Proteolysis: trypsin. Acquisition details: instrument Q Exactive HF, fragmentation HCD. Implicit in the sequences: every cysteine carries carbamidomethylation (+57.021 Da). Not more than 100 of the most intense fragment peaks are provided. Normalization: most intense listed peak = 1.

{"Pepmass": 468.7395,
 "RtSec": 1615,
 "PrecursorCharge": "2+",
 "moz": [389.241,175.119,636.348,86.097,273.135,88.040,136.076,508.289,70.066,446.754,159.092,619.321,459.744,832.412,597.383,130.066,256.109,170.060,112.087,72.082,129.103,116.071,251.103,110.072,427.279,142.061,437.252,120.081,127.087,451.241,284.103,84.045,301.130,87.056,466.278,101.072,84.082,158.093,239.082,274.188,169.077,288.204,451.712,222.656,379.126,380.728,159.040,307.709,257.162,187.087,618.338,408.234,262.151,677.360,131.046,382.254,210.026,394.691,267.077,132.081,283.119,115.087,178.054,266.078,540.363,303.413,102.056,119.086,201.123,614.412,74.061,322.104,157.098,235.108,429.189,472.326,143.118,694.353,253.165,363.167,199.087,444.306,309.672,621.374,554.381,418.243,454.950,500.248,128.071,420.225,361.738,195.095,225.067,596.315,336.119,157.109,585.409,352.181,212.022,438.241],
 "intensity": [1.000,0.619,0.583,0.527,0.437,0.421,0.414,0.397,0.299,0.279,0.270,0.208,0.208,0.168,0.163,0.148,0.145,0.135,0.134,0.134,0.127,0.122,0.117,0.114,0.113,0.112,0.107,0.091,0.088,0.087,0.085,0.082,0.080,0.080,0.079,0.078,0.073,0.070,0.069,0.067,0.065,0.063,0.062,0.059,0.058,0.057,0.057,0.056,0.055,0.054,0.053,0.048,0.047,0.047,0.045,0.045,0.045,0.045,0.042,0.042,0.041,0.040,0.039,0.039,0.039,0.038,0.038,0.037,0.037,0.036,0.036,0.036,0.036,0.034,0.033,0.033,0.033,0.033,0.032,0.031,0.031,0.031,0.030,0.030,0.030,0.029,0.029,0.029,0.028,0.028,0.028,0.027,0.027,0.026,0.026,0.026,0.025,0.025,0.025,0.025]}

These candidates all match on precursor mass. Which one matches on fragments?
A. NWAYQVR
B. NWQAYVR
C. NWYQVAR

Best fit: B

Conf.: 0.99
Peak identities: 72.082 imm V, 84.045 imm Q-NH3, 87.056 a1, 101.072 imm Q, 112.087 imm R-NH3, 136.076 imm Y, 157.109 y1-H2O, 158.093 y1-NH3, 159.092 imm W, 175.119 y1, 257.162 y2-NH3, 273.135 a2, 274.188 y2, 283.119 b2-H2O, 284.103 b2-NH3, 301.130 b2, 363.167 QAY internal, 420.225 y3-NH3, 429.189 b3, 437.252 y3, 508.289 y4, 619.321 y5-NH3, 636.348 y5